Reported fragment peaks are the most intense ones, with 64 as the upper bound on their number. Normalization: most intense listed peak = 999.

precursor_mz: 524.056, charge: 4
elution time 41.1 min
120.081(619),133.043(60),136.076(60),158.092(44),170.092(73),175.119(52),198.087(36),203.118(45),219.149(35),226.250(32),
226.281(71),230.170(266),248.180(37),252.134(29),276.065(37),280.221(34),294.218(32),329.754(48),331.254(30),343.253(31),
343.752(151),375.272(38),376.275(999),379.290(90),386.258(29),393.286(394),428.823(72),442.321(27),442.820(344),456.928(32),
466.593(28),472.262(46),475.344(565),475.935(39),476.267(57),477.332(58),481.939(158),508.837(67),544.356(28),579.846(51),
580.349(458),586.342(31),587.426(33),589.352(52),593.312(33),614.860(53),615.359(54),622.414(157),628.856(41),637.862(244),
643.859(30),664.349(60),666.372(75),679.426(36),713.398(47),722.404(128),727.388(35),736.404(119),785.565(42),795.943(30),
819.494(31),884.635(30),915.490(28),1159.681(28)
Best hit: [+229.1629]-K[+229.1629]VVVC[+57.0215]DN[-17.0265]GTGFVK[+229.1629] (moderate)
Fragment matches: 120.081 is imm F, 133.043 is imm C(cam), 230.170 is whole tag, 276.065 is int(C[+57.0215]D), 294.218 is b1^2, 343.752 is b2^2, 376.275 is y1, 393.286 is b3^2, 442.820 is b4^2, 475.344 is y2, 580.349 is b6^2, 587.426 is b1, 622.414 is y3, 628.856 is b7^2, 736.404 is b10^2, 785.565 is b3, 819.494 is y6-H2O, 884.635 is b4, 1159.681 is b6

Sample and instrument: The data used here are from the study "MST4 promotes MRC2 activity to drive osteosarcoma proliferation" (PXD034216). The sample material stems from Homo sapiens. Recorded for this sample: strain: SaOS-2; material: osteosarcoma cells; tmt mix: MST4 overexpression and empty vector control, three replicates each. For digestion, trypsin was used. The spectra come from Orbitrap Fusion, and fragmentation was by HCD.